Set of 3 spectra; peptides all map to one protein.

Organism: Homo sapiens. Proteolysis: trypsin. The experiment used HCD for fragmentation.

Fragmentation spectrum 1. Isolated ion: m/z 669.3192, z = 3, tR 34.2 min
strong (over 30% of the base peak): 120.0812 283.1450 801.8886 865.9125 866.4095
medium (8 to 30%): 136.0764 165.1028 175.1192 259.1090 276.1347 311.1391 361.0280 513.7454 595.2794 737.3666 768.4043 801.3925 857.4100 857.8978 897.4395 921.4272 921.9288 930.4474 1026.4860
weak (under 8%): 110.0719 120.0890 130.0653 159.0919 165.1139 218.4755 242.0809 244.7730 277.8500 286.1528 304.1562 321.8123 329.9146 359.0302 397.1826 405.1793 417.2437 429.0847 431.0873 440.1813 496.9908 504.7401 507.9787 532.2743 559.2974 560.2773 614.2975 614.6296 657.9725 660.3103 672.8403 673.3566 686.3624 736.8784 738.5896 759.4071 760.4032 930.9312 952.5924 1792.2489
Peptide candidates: {"FQEEQNREWSLQQQR": "near certain, 99%"}
Assignments: y1 +R 175.1192; y4 +QQQ 559.2974; y6 +SL 759.4071; y10++ 672.8403; y11++ +Q 736.8784; y12++ +E 801.3925; y13++ +E 865.9125; b2 +FQ 276.1347; b3 +E 405.1793; y2-NH3 286.1528; y13-NH3++ 857.4100; y14-NH3++ 921.4272; b2-NH3 259.1090; Imm-F 120.0812; Imm-W 159.0919; y14-NH3++ M+1 921.9288

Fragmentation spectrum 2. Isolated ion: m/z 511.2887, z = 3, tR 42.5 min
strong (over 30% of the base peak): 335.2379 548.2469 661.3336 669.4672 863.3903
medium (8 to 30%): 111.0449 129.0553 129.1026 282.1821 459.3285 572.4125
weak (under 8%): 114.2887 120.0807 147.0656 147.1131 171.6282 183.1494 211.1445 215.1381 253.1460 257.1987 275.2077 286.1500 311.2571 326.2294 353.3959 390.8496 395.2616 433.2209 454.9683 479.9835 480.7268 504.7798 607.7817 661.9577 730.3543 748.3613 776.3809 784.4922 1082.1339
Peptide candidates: {"REFDLSDPLALKK": "near certain, 99%"}
Assignments: y1 +K 147.1131; y2 +K 275.2077; y4 +AL 459.3285; y5 +L 572.4125; y6 +P 669.4672; y6++ 335.2379; y7 +D 784.4922; b2 +RE 286.1500; b3 +F 433.2209; b4 +D 548.2469; b5 +L 661.3336; b6 +S 748.3613; b7 +D 863.3903; b8++ +P 480.7268; y1-H2O 129.1026; y2-H2O 257.1987; b6-H2O 730.3543; internal PL-CO 183.1494; internal PL 211.1445; internal PLA 282.1821; Imm-F 120.0807

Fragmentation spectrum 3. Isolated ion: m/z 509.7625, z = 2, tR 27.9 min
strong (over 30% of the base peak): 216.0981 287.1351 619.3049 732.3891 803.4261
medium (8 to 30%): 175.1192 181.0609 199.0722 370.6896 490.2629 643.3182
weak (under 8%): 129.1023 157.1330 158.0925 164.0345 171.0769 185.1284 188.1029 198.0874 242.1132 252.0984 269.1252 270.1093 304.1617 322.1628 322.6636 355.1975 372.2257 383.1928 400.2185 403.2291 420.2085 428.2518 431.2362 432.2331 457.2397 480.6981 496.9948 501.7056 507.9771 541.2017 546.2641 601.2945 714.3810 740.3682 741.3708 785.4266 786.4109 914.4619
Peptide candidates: {"SQAIESVER": "near certain, 99%"}
Assignments: y1 +R 175.1192; y2 +E 304.1617; y3 +V 403.2291; y4 +S 490.2629; y5 +E 619.3049; y6 +I 732.3891; y7 +A 803.4261; b2 +SQ 216.0981; b3 +A 287.1351; b4 +I 400.2185; y1-NH3 158.0925; y5-H2O 601.2945; y6-H2O 714.3810; y8-NH3 914.4619; y8-H2O++ 457.2397; b2-H2O 198.0874; b2-NH3 199.0722; b3-H2O 269.1252; b3-NH3 270.1093; b4-NH3 383.1928; a2 188.1029; a4 372.2257; internal AI-CO 157.1330; internal AI 185.1284

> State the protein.
RIB43A-like with coiled-coils protein 2 (RIBC2, Q9H4K1).

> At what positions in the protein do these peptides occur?
REFDLSDPLALKK (113-125), FQEEQNREWSLQQQR (159-173), SQAIESVER (224-232).

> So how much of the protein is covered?
37 out of 382 residues (10%).